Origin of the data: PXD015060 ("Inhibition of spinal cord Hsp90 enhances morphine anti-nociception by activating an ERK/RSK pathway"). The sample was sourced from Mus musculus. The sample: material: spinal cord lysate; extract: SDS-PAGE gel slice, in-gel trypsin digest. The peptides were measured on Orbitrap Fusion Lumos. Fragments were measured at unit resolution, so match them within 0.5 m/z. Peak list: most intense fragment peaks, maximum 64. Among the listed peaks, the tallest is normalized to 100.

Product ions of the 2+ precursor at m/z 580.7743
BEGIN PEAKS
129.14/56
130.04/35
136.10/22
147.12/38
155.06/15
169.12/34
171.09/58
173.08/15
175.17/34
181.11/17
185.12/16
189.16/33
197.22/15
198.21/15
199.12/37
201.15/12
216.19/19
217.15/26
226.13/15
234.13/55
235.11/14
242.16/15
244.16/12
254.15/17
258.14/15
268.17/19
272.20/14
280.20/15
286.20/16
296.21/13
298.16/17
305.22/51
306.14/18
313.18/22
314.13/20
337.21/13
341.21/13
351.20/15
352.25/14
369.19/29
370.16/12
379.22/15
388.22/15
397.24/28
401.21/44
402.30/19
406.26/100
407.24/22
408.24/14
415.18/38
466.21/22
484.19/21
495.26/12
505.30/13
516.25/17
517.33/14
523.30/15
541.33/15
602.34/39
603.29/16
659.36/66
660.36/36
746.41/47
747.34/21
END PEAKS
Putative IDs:
1) [Ammonia-loss]-QSDTSGPVTASK, 99%
Chemical formula: C47H77N13O21
Calculated monoisotopic mass: 1159.5357 Da
Precursor error: -1.4 ppm
Intensity explained: 54%
Cleavages seen: 10 of 11
Measured neutral mass: 1159.534 Da
What each peak is: 147.12 is y1 +K, 234.13 is y2 +S, 305.22 is y3 +A, 406.26 is y4 +T, 505.30 is y5 +V, 602.34 is y6 +P, 659.36 is y7 +G, 746.41 is y8 +S, 199.12 is b2 +[Ammonia-loss]-QS, 314.13 is b3 +D, 415.18 is b4 +T, 129.14 is y1-H2O, 216.19 is y2-H2O, 217.15 is y2-NH3, 388.22 is y4-H2O, 181.11 is b2-H2O, 397.24 is b4-H2O, 484.19 is b5-H2O, 171.09 is a2, 286.20 is a3, 407.24 is y4 13C, 603.29 is y6 13C, 660.36 is y7 13C, 747.34 is y8 13C